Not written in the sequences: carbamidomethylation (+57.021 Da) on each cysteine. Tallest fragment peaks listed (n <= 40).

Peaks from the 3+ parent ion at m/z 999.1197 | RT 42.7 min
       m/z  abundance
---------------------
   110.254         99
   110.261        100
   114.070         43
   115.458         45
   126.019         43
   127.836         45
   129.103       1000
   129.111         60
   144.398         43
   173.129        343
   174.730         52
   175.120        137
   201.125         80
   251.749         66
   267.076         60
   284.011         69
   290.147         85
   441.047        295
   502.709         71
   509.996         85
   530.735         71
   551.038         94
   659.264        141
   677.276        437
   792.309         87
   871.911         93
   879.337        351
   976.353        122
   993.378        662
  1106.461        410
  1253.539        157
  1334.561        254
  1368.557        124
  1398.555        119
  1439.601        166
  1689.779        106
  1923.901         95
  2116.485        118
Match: TVKPVENKDDDDSIADFLNSDEEEDR
Chance of being right: 0.90
Formula: C123H191N33O54 | Theoretical neutral mass: 2994.3214 Da | Error: +5.3 ppm | Cleavages seen: 11 of 25 | Residues whose order the peaks leave open: T1-V2, K3-I14
Assigned peaks:
| m/z | ion |
|---|---|
| 173.129 | a2 |
| 175.120 | y1 |
| 201.125 | b2 |
| 290.147 | y2 |
| 659.264 | y5-18 |
| 677.276 | y5 |
| 792.309 | y6 |
| 871.911 | b16^2 |
| 879.337 | y7 |
| 976.353 | y8-17 |
| 993.378 | y8 |
| 1106.461 | y9 |
| 1253.539 | y10 |
| 1368.557 | y11 |
| 1439.601 | y12 |

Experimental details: The biological source of the sample is Homo sapiens. The sample was digested using trypsin. Fragmentation method: HCD.